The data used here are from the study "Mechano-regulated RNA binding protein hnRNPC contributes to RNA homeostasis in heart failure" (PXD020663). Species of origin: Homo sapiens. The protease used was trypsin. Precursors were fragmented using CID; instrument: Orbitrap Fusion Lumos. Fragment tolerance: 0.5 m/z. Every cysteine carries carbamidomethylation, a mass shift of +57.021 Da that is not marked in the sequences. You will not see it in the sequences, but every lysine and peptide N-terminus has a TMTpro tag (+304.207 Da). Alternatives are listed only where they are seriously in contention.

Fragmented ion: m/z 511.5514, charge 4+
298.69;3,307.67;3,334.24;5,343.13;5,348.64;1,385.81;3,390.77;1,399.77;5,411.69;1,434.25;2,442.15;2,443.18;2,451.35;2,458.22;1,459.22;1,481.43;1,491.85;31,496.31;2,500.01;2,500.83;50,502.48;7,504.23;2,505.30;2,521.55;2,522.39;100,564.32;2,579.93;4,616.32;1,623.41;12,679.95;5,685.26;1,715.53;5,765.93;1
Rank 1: HATAISDPPELKR
Estimated confidence: high, 99%
PTMs: only the fixed ones; Molecular formula: C78[13C]14H153N21[15N]4O26; Bond coverage: 6 of 12; Protein match: Nebulette (NEBL, O76041); Species: Homo sapiens; Residues whose order the peaks leave open: A2-T3, P8-R13
Ion assignments: 522.39 is y6++, 500.83 is b7++, 491.85 is b7-H2O++, 623.41 is y8++, 399.77 is b5++, 679.95 is y9++, 715.53 is y10++, 579.93 is y7++, 307.67 is b3++, 443.18 is b6++, 442.15 is b1